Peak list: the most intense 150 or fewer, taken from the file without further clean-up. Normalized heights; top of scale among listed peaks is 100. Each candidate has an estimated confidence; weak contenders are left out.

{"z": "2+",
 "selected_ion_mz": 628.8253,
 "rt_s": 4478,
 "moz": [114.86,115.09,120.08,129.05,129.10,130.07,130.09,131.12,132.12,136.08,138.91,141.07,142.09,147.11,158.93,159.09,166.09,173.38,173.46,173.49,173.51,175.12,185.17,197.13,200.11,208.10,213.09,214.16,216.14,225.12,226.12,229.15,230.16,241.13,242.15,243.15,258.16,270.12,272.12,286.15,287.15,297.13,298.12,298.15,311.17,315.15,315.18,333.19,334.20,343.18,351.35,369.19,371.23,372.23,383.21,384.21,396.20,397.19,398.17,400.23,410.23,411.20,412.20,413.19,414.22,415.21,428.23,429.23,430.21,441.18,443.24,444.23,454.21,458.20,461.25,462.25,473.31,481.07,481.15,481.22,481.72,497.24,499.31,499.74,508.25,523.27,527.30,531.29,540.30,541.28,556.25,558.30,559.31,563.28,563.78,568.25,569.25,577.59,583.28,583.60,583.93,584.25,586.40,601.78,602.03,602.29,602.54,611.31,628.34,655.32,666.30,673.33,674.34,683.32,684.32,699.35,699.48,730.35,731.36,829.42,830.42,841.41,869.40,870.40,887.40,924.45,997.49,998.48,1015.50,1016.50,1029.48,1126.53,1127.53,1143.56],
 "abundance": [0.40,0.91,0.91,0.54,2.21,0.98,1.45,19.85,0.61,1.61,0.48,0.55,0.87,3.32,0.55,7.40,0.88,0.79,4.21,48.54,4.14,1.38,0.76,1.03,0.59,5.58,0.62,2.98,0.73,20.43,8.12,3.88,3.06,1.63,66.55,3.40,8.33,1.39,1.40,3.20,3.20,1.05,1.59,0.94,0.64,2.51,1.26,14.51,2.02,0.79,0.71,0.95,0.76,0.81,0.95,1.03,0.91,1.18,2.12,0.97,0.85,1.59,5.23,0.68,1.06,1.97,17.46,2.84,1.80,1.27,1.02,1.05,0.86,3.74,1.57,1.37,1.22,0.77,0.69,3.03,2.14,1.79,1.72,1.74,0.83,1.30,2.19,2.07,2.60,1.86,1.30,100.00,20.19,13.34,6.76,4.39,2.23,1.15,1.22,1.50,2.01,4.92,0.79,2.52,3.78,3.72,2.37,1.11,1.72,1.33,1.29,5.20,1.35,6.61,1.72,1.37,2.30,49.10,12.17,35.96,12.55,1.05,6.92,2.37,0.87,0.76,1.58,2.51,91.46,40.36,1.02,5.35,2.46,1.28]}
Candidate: IQWVGDPQWK
Reliability: 99%
Backbone bonds with an ion: 9 of 9; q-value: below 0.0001; Precursor neutral mass: 1255.636 Da
Fragment ions: 147.11 is y1; 333.19 is y2; 461.25 is y3; 558.30 is y4; 673.33 is y5; 730.35 is y6; 829.42 is y7; 415.21 is y7++; 1015.50 is y8; 508.25 is y8++; 1143.56 is y9; 242.15 is b2; 428.23 is b3; 527.30 is b4; 699.35 is b6; 924.45 is b8; 129.10 is y1-H2O; 130.09 is y1-NH3; 315.18 is y2-H2O; 443.24 is y3-H2O; 444.23 is y3-NH3; 540.30 is y4-H2O; 541.28 is y4-NH3; 655.32 is y5-H2O; 997.49 is y8-H2O; 998.48 is y8-NH3; 499.74 is y8-NH3++; 1126.53 is y9-NH3; 563.28 is y9-H2O++; 225.12 is b2-NH3; 411.20 is b3-NH3; 214.16 is a2; 400.23 is a3; 499.31 is a4; 213.09 is internal DP; 226.12 is internal PQ; 272.12 is internal VGD; 287.15 is internal QW-CO; 315.15 is internal QW; 343.18 is internal WVG; 398.17 is internal GDPQ; 412.20 is internal PQW; 414.22 is internal QWV; 458.20 is internal WVGD; 159.09 is imm. W; 243.15 is b2 13C; 334.20 is y2 13C; 429.23 is b3 13C; 559.31 is y4 13C; 563.78 is y9-H2O++ 13C; 674.34 is y5 13C; 731.36 is y6 13C; 830.42 is y7 13C; 1016.50 is y8 13C; 1127.53 is y9-NH3 13C

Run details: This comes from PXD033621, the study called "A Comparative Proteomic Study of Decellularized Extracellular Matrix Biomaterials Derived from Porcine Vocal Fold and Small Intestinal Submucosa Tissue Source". Material from Sus scrofa was analysed. The peptides result from digestion with trypsin. The experiment used Orbitrap Fusion as its mass spectrometer.